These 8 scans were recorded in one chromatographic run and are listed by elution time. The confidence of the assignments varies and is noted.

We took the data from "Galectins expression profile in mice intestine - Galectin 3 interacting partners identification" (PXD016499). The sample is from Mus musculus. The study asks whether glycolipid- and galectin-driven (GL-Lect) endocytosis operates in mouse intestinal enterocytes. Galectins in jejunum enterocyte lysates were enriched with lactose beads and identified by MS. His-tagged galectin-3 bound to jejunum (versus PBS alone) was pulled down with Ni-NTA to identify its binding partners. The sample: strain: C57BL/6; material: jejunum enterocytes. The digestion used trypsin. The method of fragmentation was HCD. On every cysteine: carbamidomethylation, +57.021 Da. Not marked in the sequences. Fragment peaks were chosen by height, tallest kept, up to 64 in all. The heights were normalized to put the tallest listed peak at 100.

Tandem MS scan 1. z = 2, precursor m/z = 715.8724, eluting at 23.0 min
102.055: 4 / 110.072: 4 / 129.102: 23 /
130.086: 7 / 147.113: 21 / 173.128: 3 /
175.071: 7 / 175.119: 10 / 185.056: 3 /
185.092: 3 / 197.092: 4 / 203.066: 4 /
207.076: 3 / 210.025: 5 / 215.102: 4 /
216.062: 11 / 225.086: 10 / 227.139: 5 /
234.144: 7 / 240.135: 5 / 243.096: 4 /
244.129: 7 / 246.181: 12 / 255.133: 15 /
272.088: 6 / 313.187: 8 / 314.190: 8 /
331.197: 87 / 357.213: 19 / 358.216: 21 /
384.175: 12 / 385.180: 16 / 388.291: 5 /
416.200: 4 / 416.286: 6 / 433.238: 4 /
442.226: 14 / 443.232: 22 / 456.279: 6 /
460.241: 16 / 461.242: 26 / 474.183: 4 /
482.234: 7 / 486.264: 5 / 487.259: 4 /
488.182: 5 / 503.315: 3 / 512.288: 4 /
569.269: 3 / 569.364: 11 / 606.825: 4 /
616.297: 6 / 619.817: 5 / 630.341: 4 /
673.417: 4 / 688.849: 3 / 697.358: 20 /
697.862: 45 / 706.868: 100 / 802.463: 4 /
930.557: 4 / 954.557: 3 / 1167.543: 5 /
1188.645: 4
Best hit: [+42.0106]-EAEEKEKEGIVK
Confidence: moderate
Matched peaks:
102.055: 4 (imm(E)) / 110.072: 4 (?) / 129.102: 23 (y1-H2O) /
130.086: 7 (y1-NH3) / 147.113: 21 (y1) / 173.128: 3 (?) /
175.071: 7 (?) / 175.119: 10 (?) / 185.056: 3 (?) /
185.092: 3 (?) / 197.092: 4 (?) / 203.066: 4 (?) /
207.076: 3 (?) / 210.025: 5 (?) / 215.102: 4 (a2) /
216.062: 11 (?) / 225.086: 10 (b2-H2O) / 227.139: 5 (?) /
234.144: 7 (?) / 240.135: 5 (?) / 243.096: 4 (b2) /
244.129: 7 (?) / 246.181: 12 (y2) / 255.133: 15 (?) /
272.088: 6 (?) / 313.187: 8 (?) / 314.190: 8 (?) /
331.197: 87 (?) / 357.213: 19 (?) / 358.216: 21 (?) /
384.175: 12 (?) / 385.180: 16 (?) / 388.291: 5 (?) /
416.200: 4 (?) / 416.286: 6 (y4) / 433.238: 4 (?) /
442.226: 14 (?) / 443.232: 22 (?) / 456.279: 6 (?) /
460.241: 16 (?) / 461.242: 26 (?) / 474.183: 4 (?) /
482.234: 7 (?) / 486.264: 5 (?) / 487.259: 4 (?) /
488.182: 5 (?) / 503.315: 3 (?) / 512.288: 4 (?) /
569.269: 3 (?) / 569.364: 11 (?) / 606.825: 4 (?) /
616.297: 6 (?) / 619.817: 5 (?) / 630.341: 4 (y11^2) /
673.417: 4 (y6) / 688.849: 3 (?) / 697.358: 20 (?) /
697.862: 45 (?) / 706.868: 100 (precursor-H2O^2) / 802.463: 4 (y7) /
930.557: 4 (y8) / 954.557: 3 (?) / 1167.543: 5 (b10-H2O) /
1188.645: 4 (y10)

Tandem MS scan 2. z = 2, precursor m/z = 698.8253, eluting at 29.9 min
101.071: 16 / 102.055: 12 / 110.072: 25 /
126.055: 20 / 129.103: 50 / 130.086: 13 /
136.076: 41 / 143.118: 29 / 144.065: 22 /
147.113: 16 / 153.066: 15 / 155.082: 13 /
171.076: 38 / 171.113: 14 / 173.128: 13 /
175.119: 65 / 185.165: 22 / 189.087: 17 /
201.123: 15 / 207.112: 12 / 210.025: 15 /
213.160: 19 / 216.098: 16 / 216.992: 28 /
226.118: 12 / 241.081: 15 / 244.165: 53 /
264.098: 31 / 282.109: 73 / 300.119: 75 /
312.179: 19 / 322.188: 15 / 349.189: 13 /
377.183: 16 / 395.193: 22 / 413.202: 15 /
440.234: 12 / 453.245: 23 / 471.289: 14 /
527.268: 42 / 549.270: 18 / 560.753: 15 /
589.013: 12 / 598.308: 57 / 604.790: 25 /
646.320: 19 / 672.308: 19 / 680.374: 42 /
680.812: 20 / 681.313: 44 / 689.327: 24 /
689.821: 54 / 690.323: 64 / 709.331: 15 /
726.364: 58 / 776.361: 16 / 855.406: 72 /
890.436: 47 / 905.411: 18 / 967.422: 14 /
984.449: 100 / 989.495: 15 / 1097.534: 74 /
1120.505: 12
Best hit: [+42.0106]-EQLEEQASQHR
Confidence: moderate
Matched peaks:
101.071: 16 (imm(Q)) / 102.055: 12 (imm(E)) / 110.072: 25 (imm(H)) /
126.055: 20 (?) / 129.103: 50 (?) / 130.086: 13 (?) /
136.076: 41 (?) / 143.118: 29 (?) / 144.065: 22 (a1) /
147.113: 16 (?) / 153.066: 15 (?) / 155.082: 13 (?) /
171.076: 38 (?) / 171.113: 14 (?) / 173.128: 13 (?) /
175.119: 65 (y1) / 185.165: 22 (?) / 189.087: 17 (?) /
201.123: 15 (?) / 207.112: 12 (?) / 210.025: 15 (?) /
213.160: 19 (?) / 216.098: 16 (internal-SQ) / 216.992: 28 (?) /
226.118: 12 (?) / 241.081: 15 (?) / 244.165: 53 (?) /
264.098: 31 (?) / 282.109: 73 (b2-H2O) / 300.119: 75 (b2) /
312.179: 19 (y2) / 322.188: 15 (?) / 349.189: 13 (?) /
377.183: 16 (?) / 395.193: 22 (b3-H2O) / 413.202: 15 (b3) /
440.234: 12 (y3) / 453.245: 23 (?) / 471.289: 14 (?) /
527.268: 42 (y4) / 549.270: 18 (y9^2) / 560.753: 15 (?) /
589.013: 12 (?) / 598.308: 57 (y5) / 604.790: 25 (y10-NH3^2) /
646.320: 19 (?) / 672.308: 19 (?) / 680.374: 42 (?) /
680.812: 20 (?) / 681.313: 44 (?) / 689.327: 24 (?) /
689.821: 54 (precursor-H2O^2) / 690.323: 64 (precursor-H2O^2 iso1) / 709.331: 15 (y6-NH3) /
726.364: 58 (y6) / 776.361: 16 (?) / 855.406: 72 (y7) /
890.436: 47 (?) / 905.411: 18 (?) / 967.422: 14 (y8-NH3) /
984.449: 100 (y8) / 989.495: 15 (?) / 1097.534: 74 (y9) /
1120.505: 12 (?)

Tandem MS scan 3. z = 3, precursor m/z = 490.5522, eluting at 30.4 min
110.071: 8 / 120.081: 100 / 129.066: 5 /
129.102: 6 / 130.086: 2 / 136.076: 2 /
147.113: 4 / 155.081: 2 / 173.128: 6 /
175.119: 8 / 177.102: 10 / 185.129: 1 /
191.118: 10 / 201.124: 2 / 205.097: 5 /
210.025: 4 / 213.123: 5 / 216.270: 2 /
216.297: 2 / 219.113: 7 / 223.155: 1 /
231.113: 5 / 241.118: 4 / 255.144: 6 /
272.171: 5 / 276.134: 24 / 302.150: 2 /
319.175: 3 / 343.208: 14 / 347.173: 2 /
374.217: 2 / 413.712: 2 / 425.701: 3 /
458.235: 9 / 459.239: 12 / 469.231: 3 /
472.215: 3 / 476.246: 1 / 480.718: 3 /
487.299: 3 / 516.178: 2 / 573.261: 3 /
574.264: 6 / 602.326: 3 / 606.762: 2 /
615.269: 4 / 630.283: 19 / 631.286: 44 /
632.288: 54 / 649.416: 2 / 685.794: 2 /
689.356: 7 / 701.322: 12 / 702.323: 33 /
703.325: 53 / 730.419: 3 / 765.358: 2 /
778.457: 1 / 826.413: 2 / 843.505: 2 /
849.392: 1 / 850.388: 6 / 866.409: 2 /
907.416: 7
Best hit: [+26.0157]-VDCDQHSDIAQR
Confidence: very weak
Matched peaks:
110.071: 8 (imm(H)) / 120.081: 100 (?) / 129.066: 5 (?) /
129.102: 6 (?) / 130.086: 2 (?) / 136.076: 2 (?) /
147.113: 4 (?) / 155.081: 2 (?) / 173.128: 6 (?) /
175.119: 8 (y1) / 177.102: 10 (?) / 185.129: 1 (?) /
191.118: 10 (?) / 201.124: 2 (?) / 205.097: 5 (?) /
210.025: 4 (?) / 213.123: 5 (a2) / 216.270: 2 (?) /
216.297: 2 (?) / 219.113: 7 (?) / 223.155: 1 (?) /
231.113: 5 (?) / 241.118: 4 (b2) / 255.144: 6 (?) /
272.171: 5 (?) / 276.134: 24 (?) / 302.150: 2 (?) /
319.175: 3 (?) / 343.208: 14 (?) / 347.173: 2 (?) /
374.217: 2 (y3) / 413.712: 2 (y7^2) / 425.701: 3 (?) /
458.235: 9 (?) / 459.239: 12 (?) / 469.231: 3 (y8-NH3^2) /
472.215: 3 (?) / 476.246: 1 (?) / 480.718: 3 (?) /
487.299: 3 (y4) / 516.178: 2 (b4) / 573.261: 3 (?) /
574.264: 6 (?) / 602.326: 3 (y5) / 606.762: 2 (y10-NH3^2) /
615.269: 4 (y10^2) / 630.283: 19 (?) / 631.286: 44 (?) /
632.288: 54 (?) / 649.416: 2 (?) / 685.794: 2 (?) /
689.356: 7 (y6) / 701.322: 12 (?) / 702.323: 33 (?) /
703.325: 53 (?) / 730.419: 3 (?) / 765.358: 2 (?) /
778.457: 1 (?) / 826.413: 2 (y7) / 843.505: 2 (?) /
849.392: 1 (?) / 850.388: 6 (?) / 866.409: 2 (?) /
907.416: 7 (?)

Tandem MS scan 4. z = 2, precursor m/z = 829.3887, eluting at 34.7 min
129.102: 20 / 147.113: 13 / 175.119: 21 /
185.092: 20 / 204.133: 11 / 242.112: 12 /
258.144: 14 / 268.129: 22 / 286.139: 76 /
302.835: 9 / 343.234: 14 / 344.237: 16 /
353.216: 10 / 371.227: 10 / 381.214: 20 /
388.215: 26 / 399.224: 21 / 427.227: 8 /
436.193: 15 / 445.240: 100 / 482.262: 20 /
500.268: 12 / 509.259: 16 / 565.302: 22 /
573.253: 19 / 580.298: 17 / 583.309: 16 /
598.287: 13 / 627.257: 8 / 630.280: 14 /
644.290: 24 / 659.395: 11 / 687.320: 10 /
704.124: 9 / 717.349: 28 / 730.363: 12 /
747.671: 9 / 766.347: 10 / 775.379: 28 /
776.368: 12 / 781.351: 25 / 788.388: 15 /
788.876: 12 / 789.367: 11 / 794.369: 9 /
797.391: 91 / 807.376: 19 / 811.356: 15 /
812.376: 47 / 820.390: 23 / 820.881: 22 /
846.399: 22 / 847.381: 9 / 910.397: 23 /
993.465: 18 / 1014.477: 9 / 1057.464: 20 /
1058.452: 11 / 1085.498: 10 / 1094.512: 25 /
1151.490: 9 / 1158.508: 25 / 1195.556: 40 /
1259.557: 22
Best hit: [+26.0157]-TGTITTFEHAHNM[+15.9949]R
Confidence: strong
Matched peaks:
129.102: 20 (?) / 147.113: 13 (?) / 175.119: 21 (y1) /
185.092: 20 (b2) / 204.133: 11 (?) / 242.112: 12 (?) /
258.144: 14 (a3) / 268.129: 22 (b3-H2O) / 286.139: 76 (b3) /
302.835: 9 (?) / 343.234: 14 (?) / 344.237: 16 (?) /
353.216: 10 (?) / 371.227: 10 (a4) / 381.214: 20 (b4-H2O) /
388.215: 26 (?) / 399.224: 21 (b4) / 427.227: 8 (?) /
436.193: 15 (y3) / 445.240: 100 (?) / 482.262: 20 (b5-H2O) /
500.268: 12 (b5) / 509.259: 16 (y4-CH4SO) / 565.302: 22 (?) /
573.253: 19 (y4) / 580.298: 17 (y5-CH4SO) / 583.309: 16 (b6-H2O) /
598.287: 13 (?) / 627.257: 8 (y5-NH3) / 630.280: 14 (y10^2) /
644.290: 24 (y5) / 659.395: 11 (?) / 687.320: 10 (?) /
704.124: 9 (?) / 717.349: 28 (y6-CH4SO) / 730.363: 12 (b7-H2O) /
747.671: 9 (?) / 766.347: 10 (?) / 775.379: 28 (?) /
776.368: 12 (?) / 781.351: 25 (y6) / 788.388: 15 (?) /
788.876: 12 (?) / 789.367: 11 (?) / 794.369: 9 (?) /
797.391: 91 (precursor-CH4SO^2) / 807.376: 19 (?) / 811.356: 15 (?) /
812.376: 47 (?) / 820.390: 23 (precursor-H2O^2) / 820.881: 22 (precursor-NH3^2) /
846.399: 22 (y7-CH4SO) / 847.381: 9 (?) / 910.397: 23 (y7) /
993.465: 18 (y8-CH4SO) / 1014.477: 9 (b9) / 1057.464: 20 (y8) /
1058.452: 11 (?) / 1085.498: 10 (?) / 1094.512: 25 (y9-CH4SO) /
1151.490: 9 (?) / 1158.508: 25 (y9) / 1195.556: 40 (y10-CH4SO) /
1259.557: 22 (y10)

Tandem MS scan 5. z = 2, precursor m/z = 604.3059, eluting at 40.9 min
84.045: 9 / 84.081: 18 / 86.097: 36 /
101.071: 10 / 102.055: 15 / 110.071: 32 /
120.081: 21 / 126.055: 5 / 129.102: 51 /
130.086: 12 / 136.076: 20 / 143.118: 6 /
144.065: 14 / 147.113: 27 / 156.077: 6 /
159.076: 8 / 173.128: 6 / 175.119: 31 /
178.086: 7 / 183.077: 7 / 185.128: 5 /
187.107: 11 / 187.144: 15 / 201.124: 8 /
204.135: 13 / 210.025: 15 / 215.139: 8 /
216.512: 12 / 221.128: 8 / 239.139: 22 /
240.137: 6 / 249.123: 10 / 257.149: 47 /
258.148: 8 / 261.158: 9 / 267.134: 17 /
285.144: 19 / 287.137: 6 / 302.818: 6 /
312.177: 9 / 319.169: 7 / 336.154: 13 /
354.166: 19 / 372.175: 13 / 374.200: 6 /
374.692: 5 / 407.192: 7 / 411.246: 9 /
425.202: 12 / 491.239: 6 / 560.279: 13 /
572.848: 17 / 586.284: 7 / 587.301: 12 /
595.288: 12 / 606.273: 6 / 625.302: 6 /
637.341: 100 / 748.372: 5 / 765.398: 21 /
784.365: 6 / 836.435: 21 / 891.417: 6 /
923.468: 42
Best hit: [+42.0106]-ELSAQPEVHR
Confidence: moderate
Matched peaks:
84.045: 9 (imm(E-H2O)) / 84.081: 18 (?) / 86.097: 36 (imm(L/I)) /
101.071: 10 (imm(Q)) / 102.055: 15 (imm(E)) / 110.071: 32 (imm(H)) /
120.081: 21 (?) / 126.055: 5 (?) / 129.102: 51 (?) /
130.086: 12 (?) / 136.076: 20 (?) / 143.118: 6 (?) /
144.065: 14 (a1) / 147.113: 27 (?) / 156.077: 6 (?) /
159.076: 8 (internal-SA) / 173.128: 6 (internal-LS-CO) / 175.119: 31 (y1) /
178.086: 7 (?) / 183.077: 7 (?) / 185.128: 5 (?) /
187.107: 11 (?) / 187.144: 15 (?) / 201.124: 8 (internal-LS) /
204.135: 13 (?) / 210.025: 15 (?) / 215.139: 8 (?) /
216.512: 12 (?) / 221.128: 8 (?) / 239.139: 22 (?) /
240.137: 6 (?) / 249.123: 10 (?) / 257.149: 47 (a2) /
258.148: 8 (?) / 261.158: 9 (?) / 267.134: 17 (b2-H2O) /
285.144: 19 (b2) / 287.137: 6 (internal-SAQ) / 302.818: 6 (?) /
312.177: 9 (y2) / 319.169: 7 (?) / 336.154: 13 (?) /
354.166: 19 (b3-H2O) / 372.175: 13 (b3) / 374.200: 6 (y6-H2O^2) /
374.692: 5 (y6-NH3^2) / 407.192: 7 (?) / 411.246: 9 (y3) /
425.202: 12 (b4-H2O) / 491.239: 6 (?) / 560.279: 13 (?) /
572.848: 17 (?) / 586.284: 7 (?) / 587.301: 12 (?) /
595.288: 12 (?) / 606.273: 6 (?) / 625.302: 6 (?) /
637.341: 100 (y5) / 748.372: 5 (y6-NH3) / 765.398: 21 (y6) /
784.365: 6 (?) / 836.435: 21 (y7) / 891.417: 6 (?) /
923.468: 42 (y8)

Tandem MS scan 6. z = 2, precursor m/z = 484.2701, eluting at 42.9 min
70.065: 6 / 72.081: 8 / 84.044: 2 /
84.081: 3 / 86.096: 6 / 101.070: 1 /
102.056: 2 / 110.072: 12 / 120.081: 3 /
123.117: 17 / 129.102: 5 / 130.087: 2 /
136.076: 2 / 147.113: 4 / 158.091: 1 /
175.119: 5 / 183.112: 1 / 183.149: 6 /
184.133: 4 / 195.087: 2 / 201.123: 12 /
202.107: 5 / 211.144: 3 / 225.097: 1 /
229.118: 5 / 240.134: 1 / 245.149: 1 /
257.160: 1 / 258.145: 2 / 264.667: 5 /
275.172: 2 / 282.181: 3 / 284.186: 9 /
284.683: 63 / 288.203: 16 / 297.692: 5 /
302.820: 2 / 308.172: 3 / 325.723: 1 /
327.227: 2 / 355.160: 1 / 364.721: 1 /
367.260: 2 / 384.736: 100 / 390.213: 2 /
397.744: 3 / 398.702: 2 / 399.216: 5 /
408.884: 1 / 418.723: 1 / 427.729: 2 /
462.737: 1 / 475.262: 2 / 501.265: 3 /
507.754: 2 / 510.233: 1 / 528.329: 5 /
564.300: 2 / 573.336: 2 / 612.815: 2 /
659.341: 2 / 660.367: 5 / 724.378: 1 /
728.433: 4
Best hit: LGHSVADLR
Confidence: strong
Matched peaks:
70.065: 6 (?) / 72.081: 8 (imm(V)) / 84.044: 2 (?) /
84.081: 3 (?) / 86.096: 6 (imm(L/I)) / 101.070: 1 (?) /
102.056: 2 (?) / 110.072: 12 (imm(H)) / 120.081: 3 (?) /
123.117: 17 (?) / 129.102: 5 (?) / 130.087: 2 (?) /
136.076: 2 (?) / 147.113: 4 (?) / 158.091: 1 (y1-NH3) /
175.119: 5 (y1) / 183.112: 1 (?) / 183.149: 6 (?) /
184.133: 4 (?) / 195.087: 2 (?) / 201.123: 12 (?) /
202.107: 5 (?) / 211.144: 3 (?) / 225.097: 1 (?) /
229.118: 5 (?) / 240.134: 1 (?) / 245.149: 1 (?) /
257.160: 1 (?) / 258.145: 2 (?) / 264.667: 5 (?) /
275.172: 2 (?) / 282.181: 3 (?) / 284.186: 9 (?) /
284.683: 63 (?) / 288.203: 16 (y2) / 297.692: 5 (?) /
302.820: 2 (?) / 308.172: 3 (b3) / 325.723: 1 (?) /
327.227: 2 (?) / 355.160: 1 (?) / 364.721: 1 (?) /
367.260: 2 (?) / 384.736: 100 (?) / 390.213: 2 (y7-H2O^2) /
397.744: 3 (?) / 398.702: 2 (?) / 399.216: 5 (y7^2) /
408.884: 1 (?) / 418.723: 1 (y8-H2O^2) / 427.729: 2 (y8^2) /
462.737: 1 (?) / 475.262: 2 (precursor-H2O^2) / 501.265: 3 (?) /
507.754: 2 (?) / 510.233: 1 (?) / 528.329: 5 (?) /
564.300: 2 (?) / 573.336: 2 (y5) / 612.815: 2 (?) /
659.341: 2 (?) / 660.367: 5 (y6) / 724.378: 1 (?) /
728.433: 4 (?)

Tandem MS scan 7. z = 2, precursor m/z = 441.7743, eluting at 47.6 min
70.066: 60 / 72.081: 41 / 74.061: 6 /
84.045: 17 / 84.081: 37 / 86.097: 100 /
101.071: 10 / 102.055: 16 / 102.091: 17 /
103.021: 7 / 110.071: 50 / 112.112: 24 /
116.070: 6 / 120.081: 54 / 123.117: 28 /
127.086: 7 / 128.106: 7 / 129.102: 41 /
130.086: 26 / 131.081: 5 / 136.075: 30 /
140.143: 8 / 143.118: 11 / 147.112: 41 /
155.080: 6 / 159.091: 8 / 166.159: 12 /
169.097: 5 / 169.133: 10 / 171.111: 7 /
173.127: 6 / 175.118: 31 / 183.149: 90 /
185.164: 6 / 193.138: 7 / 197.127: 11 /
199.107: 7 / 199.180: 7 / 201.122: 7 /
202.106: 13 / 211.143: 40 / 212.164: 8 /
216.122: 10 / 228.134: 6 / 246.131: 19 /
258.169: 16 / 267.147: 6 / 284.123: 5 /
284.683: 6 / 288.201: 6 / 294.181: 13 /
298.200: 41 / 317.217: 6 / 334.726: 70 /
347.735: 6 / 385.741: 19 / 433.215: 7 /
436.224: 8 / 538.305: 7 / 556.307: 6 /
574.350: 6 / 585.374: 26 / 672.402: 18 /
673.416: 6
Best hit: no confident match

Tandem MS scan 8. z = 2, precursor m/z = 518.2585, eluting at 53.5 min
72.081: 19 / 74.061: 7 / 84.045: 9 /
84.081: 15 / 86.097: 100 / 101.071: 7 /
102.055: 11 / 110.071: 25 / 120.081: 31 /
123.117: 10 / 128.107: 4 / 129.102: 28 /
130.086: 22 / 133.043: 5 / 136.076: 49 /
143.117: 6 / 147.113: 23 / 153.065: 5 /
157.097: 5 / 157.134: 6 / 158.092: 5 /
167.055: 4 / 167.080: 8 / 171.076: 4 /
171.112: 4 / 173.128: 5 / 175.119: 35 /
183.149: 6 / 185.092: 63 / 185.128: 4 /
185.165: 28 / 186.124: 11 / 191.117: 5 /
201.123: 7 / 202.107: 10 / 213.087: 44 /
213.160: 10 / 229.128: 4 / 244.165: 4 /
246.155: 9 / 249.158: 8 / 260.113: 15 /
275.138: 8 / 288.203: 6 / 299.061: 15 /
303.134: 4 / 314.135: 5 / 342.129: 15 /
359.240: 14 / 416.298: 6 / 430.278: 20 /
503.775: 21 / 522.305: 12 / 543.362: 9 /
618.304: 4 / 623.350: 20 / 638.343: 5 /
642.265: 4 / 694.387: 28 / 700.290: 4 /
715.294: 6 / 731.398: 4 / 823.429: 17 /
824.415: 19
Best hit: [+26.0157]-DAEATYLAR
Confidence: strong
Matched peaks:
72.081: 19 (?) / 74.061: 7 (imm(T)) / 84.045: 9 (imm(E-H2O)) /
84.081: 15 (?) / 86.097: 100 (imm(L/I)) / 101.071: 7 (?) /
102.055: 11 (imm(E)) / 110.071: 25 (?) / 120.081: 31 (?) /
123.117: 10 (?) / 128.107: 4 (?) / 129.102: 28 (?) /
130.086: 22 (?) / 133.043: 5 (?) / 136.076: 49 (imm(Y)) /
143.117: 6 (?) / 147.113: 23 (?) / 153.065: 5 (?) /
157.097: 5 (?) / 157.134: 6 (internal-LA-CO) / 158.092: 5 (y1-NH3) /
167.055: 4 (?) / 167.080: 8 (?) / 171.076: 4 (?) /
171.112: 4 (?) / 173.128: 5 (?) / 175.119: 35 (y1) /
183.149: 6 (?) / 185.092: 63 (a2) / 185.128: 4 (internal-LA) /
185.165: 28 (?) / 186.124: 11 (?) / 191.117: 5 (?) /
201.123: 7 (?) / 202.107: 10 (?) / 213.087: 44 (b2) /
213.160: 10 (?) / 229.128: 4 (y2-NH3) / 244.165: 4 (?) /
246.155: 9 (y2) / 249.158: 8 (?) / 260.113: 15 (?) /
275.138: 8 (?) / 288.203: 6 (?) / 299.061: 15 (?) /
303.134: 4 (?) / 314.135: 5 (a3) / 342.129: 15 (b3) /
359.240: 14 (y3) / 416.298: 6 (?) / 430.278: 20 (?) /
503.775: 21 (?) / 522.305: 12 (y4) / 543.362: 9 (?) /
618.304: 4 (?) / 623.350: 20 (y5) / 638.343: 5 (?) /
642.265: 4 (?) / 694.387: 28 (y6) / 700.290: 4 (?) /
715.294: 6 (?) / 731.398: 4 (?) / 823.429: 17 (y7) /
824.415: 19 (?)